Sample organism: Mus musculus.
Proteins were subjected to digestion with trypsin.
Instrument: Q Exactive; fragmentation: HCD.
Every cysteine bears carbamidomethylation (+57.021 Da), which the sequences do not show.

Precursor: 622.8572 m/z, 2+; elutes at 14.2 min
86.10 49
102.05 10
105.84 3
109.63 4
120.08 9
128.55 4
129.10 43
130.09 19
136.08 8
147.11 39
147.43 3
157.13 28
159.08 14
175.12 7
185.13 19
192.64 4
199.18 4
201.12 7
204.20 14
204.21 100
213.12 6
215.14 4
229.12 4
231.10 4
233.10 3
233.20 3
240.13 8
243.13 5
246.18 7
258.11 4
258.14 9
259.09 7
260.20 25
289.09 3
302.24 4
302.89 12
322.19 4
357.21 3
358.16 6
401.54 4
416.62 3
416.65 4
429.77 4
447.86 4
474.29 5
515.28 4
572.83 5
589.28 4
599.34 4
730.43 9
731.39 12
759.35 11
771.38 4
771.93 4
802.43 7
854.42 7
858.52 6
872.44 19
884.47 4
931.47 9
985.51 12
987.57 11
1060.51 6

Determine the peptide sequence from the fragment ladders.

The precursor is at m/z 622.8572, its charge is 2+, and its neutral mass is 1243.700 Da.

y series, C-terminal end first, starting from the mass of water plus a proton (19.018):
y1 147.11: +128.09 = K
y2 260.20: +113.09 = L/I
y 730.43: +470.23 = a gap that this step does not resolve
y 858.52: +128.09 = K
y 987.57: +129.05 = E
From the final y ion to the whole peptide (MH+): 257.14 = a gap consistent with E + K, or R + T

From the N-terminus, the b series, with one proton (1.007) as its origin:
b2 159.08: +158.07 = a gap consistent with A + S, or G + T
b3 258.14: +99.06 = V
b5 515.28: +257.14 = a gap consistent with E + K, or R + T
b7 759.35: +244.07 = a gap consistent with D + E, or M(+15.99) + P
b8 872.44: +113.09 = L/I
b9 985.51: +113.07 = L/I
From the last b ion to the whole peptide (MH+ - H2O): 241.19 = a gap consistent with K + L/I

So far the sequence reads <gap 158.07>VEK<gap 244.07>LLLK, with masses in place of the unread parts. L = Leu or Ile.

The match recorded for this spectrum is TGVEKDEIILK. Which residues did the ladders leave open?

The gap of 158.07 is TG, calculated 158.069.
The gap of 244.07 is DE, calculated 244.070.
Its calculated mass is 1243.702 Da, and the precursor gives 1243.700.

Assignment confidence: firm
Interpreted peaks: y1 at 147.11, y2 at 260.20, y6 at 730.43, y7 at 858.52, y7++ at 429.77, y8 at 987.57, b2 at 159.08, b3 at 258.14, b5 at 515.28, b7 at 759.35, b8 at 872.44, b9 at 985.51, y1-H2O at 129.10, y1-NH3 at 130.09, b3-H2O at 240.13, b8-H2O at 854.42, VEK internal at 357.21, DEI internal at 358.16, Imm-L/I at 86.10, Imm-E at 102.05